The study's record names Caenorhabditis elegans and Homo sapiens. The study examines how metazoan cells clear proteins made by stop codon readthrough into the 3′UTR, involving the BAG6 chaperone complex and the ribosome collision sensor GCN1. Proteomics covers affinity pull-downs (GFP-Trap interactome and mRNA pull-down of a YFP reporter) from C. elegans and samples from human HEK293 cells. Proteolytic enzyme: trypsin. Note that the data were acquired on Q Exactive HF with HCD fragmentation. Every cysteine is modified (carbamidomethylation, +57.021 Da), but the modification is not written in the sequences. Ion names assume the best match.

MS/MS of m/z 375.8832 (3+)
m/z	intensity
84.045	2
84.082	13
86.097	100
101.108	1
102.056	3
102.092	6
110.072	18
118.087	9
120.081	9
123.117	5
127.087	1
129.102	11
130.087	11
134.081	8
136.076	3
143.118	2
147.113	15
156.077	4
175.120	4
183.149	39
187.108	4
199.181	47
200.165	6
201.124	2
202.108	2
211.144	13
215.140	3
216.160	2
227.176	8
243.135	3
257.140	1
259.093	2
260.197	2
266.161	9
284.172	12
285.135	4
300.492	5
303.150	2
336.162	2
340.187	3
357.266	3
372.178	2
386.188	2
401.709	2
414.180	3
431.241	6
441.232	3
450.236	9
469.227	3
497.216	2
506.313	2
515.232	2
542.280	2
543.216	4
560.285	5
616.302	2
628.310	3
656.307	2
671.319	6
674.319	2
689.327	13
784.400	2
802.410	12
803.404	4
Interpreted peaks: [(84.045, "imm E-H2O"), (84.082, "imm K-NH3"), (86.097, "imm L/I"), (101.108, "imm K"), (102.056, "imm E"), (110.072, "imm H"), (120.081, "imm F"), (129.102, "y1-H2O"), (130.087, "y1-NH3"), (147.113, "y1"), (183.149, "int. LP-CO"), (199.181, "a2"), (211.144, "int. LP"), (215.140, "int. LE-CO"), (227.176, "b2"), (243.135, "int. LE"), (257.140, "int. FH-CO"), (259.093, "int. EE"), (266.161, "y2-H2O"), (284.172, "y2"), (285.135, "int. FH"), (300.492, "y7+++"), (336.162, "y5-H2O++"), (340.187, "int. PLE"), (372.178, "int. LEE"), (401.709, "y6++"), (414.180, "int. EFH"), (431.241, "y3"), (441.232, "y7-H2O++"), (450.236, "y7++"), (469.227, "int. PLEE"), (560.285, "y4"), (616.302, "int. PLEEF"), (671.319, "y5-H2O"), (689.327, "y5"), (784.400, "y6-H2O"), (802.410, "y6")]
Top hit: LLPLEEFHK
Confidence in the match: near certain
Elemental formula: C54H84N12O14; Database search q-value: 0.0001; Observed mass: 1124.628 Da; Order not fixed by the main ion series: none